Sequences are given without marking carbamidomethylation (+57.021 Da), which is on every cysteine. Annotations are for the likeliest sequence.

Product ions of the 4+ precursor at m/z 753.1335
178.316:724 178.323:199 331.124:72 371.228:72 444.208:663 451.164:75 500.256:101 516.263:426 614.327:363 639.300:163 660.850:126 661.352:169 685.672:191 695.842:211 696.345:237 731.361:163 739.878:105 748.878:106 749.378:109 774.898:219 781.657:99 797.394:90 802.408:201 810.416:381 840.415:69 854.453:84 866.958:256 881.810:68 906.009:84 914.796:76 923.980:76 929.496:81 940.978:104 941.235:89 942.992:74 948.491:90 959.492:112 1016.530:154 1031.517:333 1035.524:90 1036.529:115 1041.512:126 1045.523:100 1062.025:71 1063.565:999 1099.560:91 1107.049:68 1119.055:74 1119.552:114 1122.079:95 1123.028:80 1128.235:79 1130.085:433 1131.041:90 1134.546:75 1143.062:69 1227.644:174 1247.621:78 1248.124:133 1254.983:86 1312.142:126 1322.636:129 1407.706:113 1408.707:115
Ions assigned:
y14^2: 774.898
y15^2: 810.416
y16^2: 866.958
y17^2: 948.491
z9: 1035.524
z12^2: 660.850
z15^2: 802.408
z19^2: 1041.512
z20^2: 1134.546
z23^2: 1322.636
b8^2: 500.256
b10^2: 639.300
b11^2: 695.842
b12^2: 731.361
c7: 929.496
c8: 1016.530
c11: 1407.706
c12^2: 739.878
c18^2: 1045.523
c19^2: 1119.055
c21^2: 1247.621
c22^2: 1312.142
y5-NH3: 516.263
z9+H: 1036.529
precursor-NH3^4: 748.878
z12^2+i: 661.352
b11^2+i: 696.345
c19^2+i: 1119.552
c21^2+i: 1248.124
c11+i: 1408.707
Possible identities:
* VLHVYNWSDYIAPDTIANFEKESGIK: 99%
Mods: none; Calculated mass: 3008.4920 Da; Mass error: +4.3 ppm; Intensity explained: 43%; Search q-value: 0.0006; Order not shown by the fragments: V1-H3, V4-N6, P13-D14, T15-A17, E20-K21, S23-K26

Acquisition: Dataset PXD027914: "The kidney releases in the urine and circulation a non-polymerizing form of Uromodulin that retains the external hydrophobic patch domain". The sample: organism: Homo sapiens; method: Orbitrap Fusion Lumos, trypsin digest, EThcD. The protease here was trypsin. Ions fragmented via EThcD.